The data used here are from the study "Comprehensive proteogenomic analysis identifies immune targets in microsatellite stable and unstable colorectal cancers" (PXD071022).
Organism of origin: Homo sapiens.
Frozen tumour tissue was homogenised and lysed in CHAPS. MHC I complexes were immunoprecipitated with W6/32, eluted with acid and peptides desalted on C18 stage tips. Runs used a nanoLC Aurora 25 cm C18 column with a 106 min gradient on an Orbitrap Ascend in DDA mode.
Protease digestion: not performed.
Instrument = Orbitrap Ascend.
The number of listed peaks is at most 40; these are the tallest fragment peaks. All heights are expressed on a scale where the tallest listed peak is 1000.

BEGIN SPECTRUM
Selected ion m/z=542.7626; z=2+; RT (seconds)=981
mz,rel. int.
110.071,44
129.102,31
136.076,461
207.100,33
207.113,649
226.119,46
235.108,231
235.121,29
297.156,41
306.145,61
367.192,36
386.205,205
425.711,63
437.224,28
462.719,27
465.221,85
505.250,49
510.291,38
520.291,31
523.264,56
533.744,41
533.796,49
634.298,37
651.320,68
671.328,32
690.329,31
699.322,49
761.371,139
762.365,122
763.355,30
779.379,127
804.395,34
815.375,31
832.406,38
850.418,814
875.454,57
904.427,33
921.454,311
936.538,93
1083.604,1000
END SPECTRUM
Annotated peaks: 386.205 is y4, 523.264 is y5, 651.320 is y6, 779.379 is y7, 850.418 is y8, 425.711 is y8++, 921.454 is y9, 235.108 is b2, 306.145 is b3, 699.322 is b6, 462.719 is b8++, 634.298 is y6-NH3, 904.427 is y9-NH3, 207.113 is a2, 671.328 is a6, 226.119 is int PQ, 235.121 is int HP, 297.156 is int PQA, 465.221 is int AQQH, 110.071 is H immonium, 136.076 is Y immonium
Putative peptide: YAAQQHPQAA, 99%
Formula: C47H69N15O15
Precursor error: +0.8 ppm
Intensity explained: 64%
Cleavages seen: 7 of 9
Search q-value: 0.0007
From protein: RNA-binding protein 14 (RBM14, Q96PK6)
Protein positions: 528-537
Protein's organism: Homo sapiens
Stretches of unproven order: P7-Q8